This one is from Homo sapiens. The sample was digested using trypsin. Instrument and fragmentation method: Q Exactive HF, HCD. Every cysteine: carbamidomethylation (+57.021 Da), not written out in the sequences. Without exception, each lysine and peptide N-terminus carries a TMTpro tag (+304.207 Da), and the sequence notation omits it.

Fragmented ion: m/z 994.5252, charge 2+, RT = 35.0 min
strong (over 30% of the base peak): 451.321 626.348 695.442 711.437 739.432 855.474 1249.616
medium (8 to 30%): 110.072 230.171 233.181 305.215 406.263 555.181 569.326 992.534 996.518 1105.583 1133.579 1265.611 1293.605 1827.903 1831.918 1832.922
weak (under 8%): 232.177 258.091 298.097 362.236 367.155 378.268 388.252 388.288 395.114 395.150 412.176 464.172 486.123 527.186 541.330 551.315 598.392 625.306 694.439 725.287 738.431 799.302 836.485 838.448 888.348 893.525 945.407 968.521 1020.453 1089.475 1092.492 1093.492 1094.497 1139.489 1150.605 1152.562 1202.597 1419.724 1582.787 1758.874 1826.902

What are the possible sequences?
TYGLPCHCPFK
Reliability: confident

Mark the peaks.
451.32 y1 +K; 598.39 y2 +F; 695.44 y3 +P; 855.47 y4 +C; 992.53 y5 +H; 1152.56 y6 +C; 1249.62 y7 +P; 625.31 y7++; 1419.72 y9 +GL; 1582.79 y10 +Y; 406.26 b1 +T; 569.33 b2 +Y; 626.35 b3 +G; 739.43 b4 +L; 836.49 b5 +P; 996.52 b6 +C; 1133.58 b7 +H; 1293.61 b8 +C; 838.45 y4-NH3; 551.32 b2-H2O; 378.27 a1; 541.33 a2; 711.44 a4; 968.52 a6; 1105.58 a7; 1265.61 a8; 258.09 int(PC); 298.10 int(CH); 395.15 int(PCH); 555.18 int(PCHC); 799.30 int(PCHCPF); 110.07 imm(H); 305.22 whole tag

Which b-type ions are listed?
b1, b2, b3, b4, b5, b6, b7 and b8.

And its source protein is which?
Ganglioside GM2 activator (GM2A, P17900), residues 131 to 141.

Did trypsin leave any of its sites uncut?
No.